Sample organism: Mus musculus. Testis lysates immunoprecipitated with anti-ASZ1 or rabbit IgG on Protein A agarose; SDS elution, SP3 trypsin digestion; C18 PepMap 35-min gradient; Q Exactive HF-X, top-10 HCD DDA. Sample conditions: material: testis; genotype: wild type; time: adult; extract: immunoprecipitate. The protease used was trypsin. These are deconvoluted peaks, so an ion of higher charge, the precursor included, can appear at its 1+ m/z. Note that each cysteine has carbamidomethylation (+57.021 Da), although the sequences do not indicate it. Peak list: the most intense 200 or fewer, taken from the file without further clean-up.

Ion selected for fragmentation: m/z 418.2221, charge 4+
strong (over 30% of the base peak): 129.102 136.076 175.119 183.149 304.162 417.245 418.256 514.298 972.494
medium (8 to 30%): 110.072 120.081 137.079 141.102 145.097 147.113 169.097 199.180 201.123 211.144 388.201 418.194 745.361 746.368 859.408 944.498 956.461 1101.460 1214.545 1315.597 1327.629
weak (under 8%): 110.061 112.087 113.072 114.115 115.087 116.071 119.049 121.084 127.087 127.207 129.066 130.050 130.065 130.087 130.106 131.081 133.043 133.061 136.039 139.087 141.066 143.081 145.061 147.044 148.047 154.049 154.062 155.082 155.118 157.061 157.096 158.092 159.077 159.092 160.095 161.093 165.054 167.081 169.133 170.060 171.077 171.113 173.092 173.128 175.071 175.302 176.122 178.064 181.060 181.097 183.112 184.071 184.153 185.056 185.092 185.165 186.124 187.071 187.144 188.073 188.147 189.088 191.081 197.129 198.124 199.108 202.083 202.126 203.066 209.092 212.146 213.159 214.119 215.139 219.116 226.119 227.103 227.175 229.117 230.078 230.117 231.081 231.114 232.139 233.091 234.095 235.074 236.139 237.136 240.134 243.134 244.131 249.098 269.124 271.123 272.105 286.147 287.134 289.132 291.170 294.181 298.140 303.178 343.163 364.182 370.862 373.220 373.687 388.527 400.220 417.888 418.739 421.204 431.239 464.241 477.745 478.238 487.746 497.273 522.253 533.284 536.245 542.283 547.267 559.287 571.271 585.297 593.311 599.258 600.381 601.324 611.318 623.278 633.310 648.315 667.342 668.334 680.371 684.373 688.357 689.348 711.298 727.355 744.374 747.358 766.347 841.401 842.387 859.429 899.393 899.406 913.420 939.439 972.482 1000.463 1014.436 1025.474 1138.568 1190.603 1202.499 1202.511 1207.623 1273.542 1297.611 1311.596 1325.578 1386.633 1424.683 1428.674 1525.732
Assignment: CKVNNKDLPSPIER
Est. probability: 0.95
PTMs: only the fixed ones
Cleavages seen: 7 of 13
Peak assignments:
mz,ion
112.087,immonium R-NH3
133.043,a1
158.092,y1-NH3
175.119,y1
176.122,y1 13C
271.123,b2-H2O
272.105,b2-NH3
286.147,y2-H2O
287.134,y2-NH3
289.132,b2
304.162,y2
364.182,b6-NH3++
388.201,b3
400.220,y3-NH3
421.204,b7-H2O++
477.745,b8-H2O++
478.238,b8-NH3++
497.273,y4-NH3
514.298,y4
599.258,b5-NH3
680.371,y6-H2O
727.355,b6-NH3
841.401,b7-H2O
842.387,b7-NH3
859.408,b7
944.498,a8
972.494,b8
1138.568,b10-H2O